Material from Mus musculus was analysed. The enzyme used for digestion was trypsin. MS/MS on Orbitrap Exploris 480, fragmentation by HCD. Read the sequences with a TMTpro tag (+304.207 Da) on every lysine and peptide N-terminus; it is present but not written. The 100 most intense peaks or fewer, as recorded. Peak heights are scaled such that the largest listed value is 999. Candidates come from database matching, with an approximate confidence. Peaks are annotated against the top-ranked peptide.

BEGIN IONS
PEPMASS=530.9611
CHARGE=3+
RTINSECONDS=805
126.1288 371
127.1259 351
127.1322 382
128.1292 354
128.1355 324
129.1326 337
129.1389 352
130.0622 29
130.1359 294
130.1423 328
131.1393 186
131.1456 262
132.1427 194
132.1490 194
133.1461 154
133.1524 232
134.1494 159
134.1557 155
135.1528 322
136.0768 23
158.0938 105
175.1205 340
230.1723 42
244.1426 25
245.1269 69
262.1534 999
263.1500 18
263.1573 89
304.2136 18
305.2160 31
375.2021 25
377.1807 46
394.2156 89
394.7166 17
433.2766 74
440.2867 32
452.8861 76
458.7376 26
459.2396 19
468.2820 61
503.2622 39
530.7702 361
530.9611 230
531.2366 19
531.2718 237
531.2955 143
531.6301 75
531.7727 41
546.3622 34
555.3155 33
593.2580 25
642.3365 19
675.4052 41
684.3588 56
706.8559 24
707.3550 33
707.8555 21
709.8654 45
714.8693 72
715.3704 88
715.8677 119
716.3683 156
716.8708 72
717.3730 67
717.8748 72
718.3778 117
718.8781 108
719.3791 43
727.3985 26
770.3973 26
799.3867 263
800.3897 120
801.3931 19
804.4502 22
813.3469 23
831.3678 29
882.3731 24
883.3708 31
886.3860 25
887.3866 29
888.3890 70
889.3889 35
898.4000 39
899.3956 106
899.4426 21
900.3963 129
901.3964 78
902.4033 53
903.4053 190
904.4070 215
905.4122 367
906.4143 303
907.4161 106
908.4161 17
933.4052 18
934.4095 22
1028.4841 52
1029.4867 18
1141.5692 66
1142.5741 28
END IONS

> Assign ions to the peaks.
y1 = 175.12, y3 = 375.20, y4 = 503.26, y6^2 = 394.22, y7^2 = 458.74, b1 = 433.28, b2 = 546.36, b3 = 675.41, b4 = 804.45, y1-NH3 = 158.09, y5-NH3 = 642.34, y6-NH3 = 770.40, y7-NH3 = 899.44, y8-NH3 = 1028.48, y9-NH3 = 1141.57, prec^3 = 530.96, tag ion = 305.22, tag reporter = 126.13, tag reporter = 127.13, tag reporter = 127.13, tag reporter = 128.13, tag reporter = 128.14, tag reporter = 129.13, tag reporter = 129.14, tag reporter = 130.14, tag reporter = 130.14, tag reporter = 131.14, tag reporter = 131.15, tag reporter = 132.14, tag reporter = 132.15, tag reporter = 133.15, tag reporter = 133.15, tag reporter = 134.15, tag reporter = 134.16, tag reporter = 135.15, y6^2+i = 394.72, y7^2+i = 459.24, prec^3+i = 531.30, prec^3+2i = 531.63, y8-NH3+i = 1029.49, y9-NH3+i = 1142.57

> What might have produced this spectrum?
QLEEQRQAER [99%]

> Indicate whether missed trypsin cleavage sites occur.
The sequence shows 1: after R6.